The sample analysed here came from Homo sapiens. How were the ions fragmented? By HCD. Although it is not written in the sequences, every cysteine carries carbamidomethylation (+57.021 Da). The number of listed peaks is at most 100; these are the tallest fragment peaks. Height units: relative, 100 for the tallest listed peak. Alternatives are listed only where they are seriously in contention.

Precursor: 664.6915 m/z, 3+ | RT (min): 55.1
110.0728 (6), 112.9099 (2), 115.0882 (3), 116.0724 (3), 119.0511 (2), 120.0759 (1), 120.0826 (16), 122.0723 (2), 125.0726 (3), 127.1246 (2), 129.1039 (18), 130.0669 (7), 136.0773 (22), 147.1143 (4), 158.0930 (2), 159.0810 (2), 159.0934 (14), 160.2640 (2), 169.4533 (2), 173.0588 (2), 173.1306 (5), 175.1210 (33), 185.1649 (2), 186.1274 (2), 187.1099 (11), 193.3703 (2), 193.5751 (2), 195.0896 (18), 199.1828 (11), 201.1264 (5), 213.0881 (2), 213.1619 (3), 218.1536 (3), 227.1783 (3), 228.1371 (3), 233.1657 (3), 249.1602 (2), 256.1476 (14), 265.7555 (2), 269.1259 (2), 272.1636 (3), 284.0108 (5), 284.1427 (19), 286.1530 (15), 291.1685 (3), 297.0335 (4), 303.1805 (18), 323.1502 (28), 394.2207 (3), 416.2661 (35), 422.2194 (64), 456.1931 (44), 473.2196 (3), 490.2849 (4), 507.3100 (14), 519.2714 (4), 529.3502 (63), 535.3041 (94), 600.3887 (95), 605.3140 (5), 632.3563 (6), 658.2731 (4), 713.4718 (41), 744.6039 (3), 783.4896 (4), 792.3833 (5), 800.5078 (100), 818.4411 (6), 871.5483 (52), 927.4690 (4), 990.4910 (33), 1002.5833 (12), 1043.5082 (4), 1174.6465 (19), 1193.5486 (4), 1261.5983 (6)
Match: GHQVIPWGDMASLALLQR
Reliability: 99%
Elemental formula: C89H142N26O24S | Precursor error: +5.8 ppm | Protein match: Vacuolar protein sorting-associated protein 29 (VPS29, Q9UBQ0) | Residues: 87-104 | Species: Homo sapiens | Neutral mass: 1991.053 Da | Order not fixed by the main ion series: G1-H2, G8-D9
Identified fragments:
- y1, 175.1210
- y2, 303.1805
- y3, 416.2661
- y4, 529.3502
- y5, 600.3887
- y6, 713.4718
- y7, 800.5078
- y8, 871.5483
- y9, 1002.5833
- y11, 1174.6465
- b2, 195.0896
- b3, 323.1502
- b4, 422.2194
- b5, 535.3041
- b6, 632.3563
- b7, 818.4411
- b9, 990.4910
- y1-NH3, 158.0930
- y2-NH3, 286.1530
- b12-H2O, 1261.5983
- a4, 394.2207
- a5, 507.3100
- int GD, 173.0588
- int SL-CO, 173.1306
- int VI-CO, 185.1649
- int LL-CO, 199.1828
- int SL, 201.1264
- int VI, 213.1619
- int LL, 227.1783
- int QV, 228.1371
- int PW-CO, 256.1476
- int ASL, 272.1636
- int PW, 284.1427
- int PWGD, 456.1931
- int PWGDMA, 658.2731
- imm. H, 110.0728
- imm. W, 159.0934